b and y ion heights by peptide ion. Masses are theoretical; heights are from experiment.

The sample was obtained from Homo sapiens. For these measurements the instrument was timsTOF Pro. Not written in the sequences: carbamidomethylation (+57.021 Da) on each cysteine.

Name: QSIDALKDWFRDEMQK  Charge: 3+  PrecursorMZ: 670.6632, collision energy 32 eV
'941.46': 100 <y15^2+>
'275.17': 99 <y2>
'1139.53': 85 <y8>
'802.89': 80 <b13^2+>
'841.40': 78 <y13^2+>
'748.37': 75 <y11^2+>
'406.21': 72 <y3>
'806.38': 70 <y6>
'627.78': 64 <y9^2+>
'680.85': 58 <b11^2+>
'691.83': 57 <y10^2+>
'535.25': 52 <y4>
'871.45': 52 <b8>
'444.21': 43 <b4>
'897.95': 41 <y14^2+>
'868.41': 38 <b14^2+>
'953.45': 36 <y7>
'329.18': 35 <b3>
'628.33': 33 <b6>
'1254.56': 33 <y9>
'570.27': 30 <y8^2+>
'783.89': 14 <y12^2+>

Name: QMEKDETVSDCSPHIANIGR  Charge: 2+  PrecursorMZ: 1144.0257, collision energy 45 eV
'530.30': 100 <y5>
'643.39': 85 <y6>
'632.27': 70 <b5>
'1124.56': 64 <y10>
'877.50': 63 <y8>
'961.43': 55 <b8>
'761.31': 47 <b6>
'780.45': 47 <y7>
'389.15': 31 <b3>
'1163.49': 29 <b10>
'964.53': 13 <y9>

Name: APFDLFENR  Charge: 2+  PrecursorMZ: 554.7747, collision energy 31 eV
'940.45': 100 <y7>
'565.27': 87 <y4>
'289.16': 82 <y2>
'793.38': 79 <y6>
'431.19': 70 <b4>
'418.20': 56 <y3>
'678.36': 55 <y5>
'316.17': 49 <b3>
'1037.51': 49 <y8>
'544.28': 38 <b5>
'820.39': 31 <b7>